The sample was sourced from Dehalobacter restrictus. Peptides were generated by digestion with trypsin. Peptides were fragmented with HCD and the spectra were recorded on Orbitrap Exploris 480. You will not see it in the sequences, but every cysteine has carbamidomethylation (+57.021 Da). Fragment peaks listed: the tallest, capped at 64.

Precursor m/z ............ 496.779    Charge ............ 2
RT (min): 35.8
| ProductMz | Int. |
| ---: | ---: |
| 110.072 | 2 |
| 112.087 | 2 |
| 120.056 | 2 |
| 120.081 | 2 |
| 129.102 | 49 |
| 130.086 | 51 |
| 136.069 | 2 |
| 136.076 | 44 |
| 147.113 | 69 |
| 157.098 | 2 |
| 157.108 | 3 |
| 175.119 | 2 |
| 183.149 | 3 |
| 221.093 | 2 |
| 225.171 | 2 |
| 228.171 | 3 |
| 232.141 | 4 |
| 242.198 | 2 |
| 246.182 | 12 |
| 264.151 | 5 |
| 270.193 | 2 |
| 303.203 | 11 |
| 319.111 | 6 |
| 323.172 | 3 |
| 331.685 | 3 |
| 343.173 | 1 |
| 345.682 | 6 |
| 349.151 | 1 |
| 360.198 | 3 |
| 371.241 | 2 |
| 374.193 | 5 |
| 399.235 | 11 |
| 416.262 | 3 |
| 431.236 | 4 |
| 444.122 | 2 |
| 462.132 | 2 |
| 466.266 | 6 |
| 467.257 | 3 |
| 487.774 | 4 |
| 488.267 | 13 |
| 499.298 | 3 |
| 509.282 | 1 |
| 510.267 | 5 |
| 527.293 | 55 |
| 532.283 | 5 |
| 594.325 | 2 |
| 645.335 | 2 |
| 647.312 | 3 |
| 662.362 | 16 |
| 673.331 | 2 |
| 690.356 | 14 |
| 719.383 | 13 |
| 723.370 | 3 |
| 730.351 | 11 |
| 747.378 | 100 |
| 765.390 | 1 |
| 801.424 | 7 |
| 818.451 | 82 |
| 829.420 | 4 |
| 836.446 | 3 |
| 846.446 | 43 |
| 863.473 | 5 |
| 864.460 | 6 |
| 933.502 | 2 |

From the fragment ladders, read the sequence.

Precursor at m/z 496.779 and 2+, hence neutral mass 991.543 Da.

With water plus a proton (19.018) as the starting point, the y ladder from the C-terminus reads:
y1 147.113: +128.095 = K
y2 246.182: +99.069 = V
y3 303.203: +57.021 = G
y4 466.266: +163.063 = Y
y5 594.325: +128.059 = Q
y6 723.370: +129.045 = E
y7 836.446: +113.076 = L/I
MH+ exceeds the last y ion by 156.10, corresponding to R

From the N-terminus, the b series, with one proton (1.007) as its origin:
b2 270.193: +269.186 = a gap that fits L/I + R (order open)
b3 399.235: +129.042 = E
b4 527.293: +128.058 = Q
b5 690.356: +163.063 = Y
b6 747.378: +57.022 = G
b7 846.446: +99.068 = V
Delta (MH+ - H2O - last b): 128.09 = K

Result: RIEQYGVK, 991.545 Da (calculated). The masses do not tell L from I, so that choice is not read from the ladders.

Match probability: 0.99
Annotation: 112.087 imm(R-NH3) | 129.102 y1-H2O+ | 130.086 y1-NH3+ | 136.076 imm(Y) | 147.113 y1+ | 157.098 internal-GV | 221.093 internal-YG | 228.171 y2-H2O+ | 242.198 a2+ | 246.182 y2+ | 264.151 b4++ | 270.193 b2+ | 303.203 y3+ | 345.682 b5++ | 349.151 internal-QYG | 371.241 a3+ | 374.193 b6++ | 399.235 b3+ | 466.266 y4+ | 487.774 prec-H2O++ | 488.267 prec-NH3++ | 499.298 a4+ | 509.282 b4-H2O+ | 510.267 b4-NH3+ | 527.293 b4+ | 594.325 y5+ | 662.362 a5+ | 673.331 b5-NH3+ | 690.356 b5+ | 719.383 a6+ | 723.370 y6+ | 730.351 b6-NH3+ | 747.378 b6+ | 818.451 a7+ | 829.420 b7-NH3+ | 836.446 y7+ | 846.446 b7+